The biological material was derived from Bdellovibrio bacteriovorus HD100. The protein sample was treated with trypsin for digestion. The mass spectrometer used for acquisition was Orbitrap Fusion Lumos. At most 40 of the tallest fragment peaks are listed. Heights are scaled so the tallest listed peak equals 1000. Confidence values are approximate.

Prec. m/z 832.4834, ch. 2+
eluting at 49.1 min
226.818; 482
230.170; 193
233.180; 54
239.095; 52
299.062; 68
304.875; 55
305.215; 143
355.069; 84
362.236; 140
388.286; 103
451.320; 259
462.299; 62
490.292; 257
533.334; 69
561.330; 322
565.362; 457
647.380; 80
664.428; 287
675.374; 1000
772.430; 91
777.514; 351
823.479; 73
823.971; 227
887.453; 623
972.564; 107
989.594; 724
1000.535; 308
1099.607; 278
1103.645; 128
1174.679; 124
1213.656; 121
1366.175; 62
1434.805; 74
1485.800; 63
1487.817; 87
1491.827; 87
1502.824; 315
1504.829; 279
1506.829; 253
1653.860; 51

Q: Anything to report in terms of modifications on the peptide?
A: Yes, it bears a TMTpro tag on the N-terminus and a TMTpro tag on K10.

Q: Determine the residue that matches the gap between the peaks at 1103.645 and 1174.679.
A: Gap of 71.034 observed, consistent with residue mass 71.037 for alanine (A).

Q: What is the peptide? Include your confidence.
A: {"[+304.2071]-GQANPDLVNK[+304.2071]": "firm"}

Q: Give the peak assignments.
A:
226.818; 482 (?)
230.170; 193 (?)
233.180; 54 (?)
239.095; 52 (?)
299.062; 68 (?)
304.875; 55 (?)
305.215; 143 (cleaved tag)
355.069; 84 (?)
362.236; 140 (b1+)
388.286; 103 (?)
451.320; 259 (y1+)
462.299; 62 (a2+)
490.292; 257 (b2+)
533.334; 69 (a3+)
561.330; 322 (b3+)
565.362; 457 (y2+)
647.380; 80 (a4+)
664.428; 287 (y3+)
675.374; 1000 (b4+)
772.430; 91 (b5+)
777.514; 351 (y4+)
823.479; 73 (precursor-H2O++)
823.971; 227 (precursor-NH3++)
887.453; 623 (b6+)
972.564; 107 (y6-NH3+)
989.594; 724 (y6+)
1000.535; 308 (b7+)
1099.607; 278 (b8+)
1103.645; 128 (y7+)
1174.679; 124 (y8+)
1213.656; 121 (b9+)
1366.175; 62 (?)
1434.805; 74 (?)
1485.800; 63 (?)
1487.817; 87 (?)
1491.827; 87 (?)
1502.824; 315 (?)
1504.829; 279 (?)
1506.829; 253 (?)
1653.860; 51 (?)